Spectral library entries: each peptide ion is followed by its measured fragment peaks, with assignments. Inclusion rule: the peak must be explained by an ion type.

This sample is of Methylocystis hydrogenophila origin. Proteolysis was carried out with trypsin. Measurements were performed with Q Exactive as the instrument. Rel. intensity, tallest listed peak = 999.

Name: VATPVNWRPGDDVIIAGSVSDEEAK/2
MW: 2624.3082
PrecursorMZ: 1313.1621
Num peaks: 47
218.150 332 y2
272.160 75 b3
311.171 78 int PVN
329.181 144 y3-H2O
347.193 219 y3
458.225 131 y4-H2O
476.235 637 y4
591.262 205 y5
678.293 573 y6
768.400 79 b7
777.362 182 y7
864.389 202 y8
907.473 63 b8-NH3
921.415 631 y9
924.504 562 b8
992.452 834 y10
1022.503 64 y19(2+)
1079.523 115 y20(2+)
1105.535 476 y11
1169.073 96 y22-NH3(2+)
1177.586 644 y22(2+)
1193.604 816 b11
1204.588 61 b23(2+)
1218.622 173 y12
1228.116 338 y23(2+)
1263.638 77 y24(2+)
1304.167 518 prec-H2O(2+)
1304.657 999 prec-NH3(2+)
1308.634 508 b12
1317.690 355 y13
1407.703 181 b13
1432.714 552 y14
1492.786 84 a14
1520.785 481 b14
1605.867 153 a15
1633.872 695 b15
1701.823 372 y17
1704.909 505 b16
1761.927 156 b17
1848.963 114 b18
1920.032 133 a19
1948.040 294 b19
2035.051 95 b20
2150.098 402 b21
2158.029 73 y20
2279.139 133 b22
2408.178 137 b23
Confidence: secure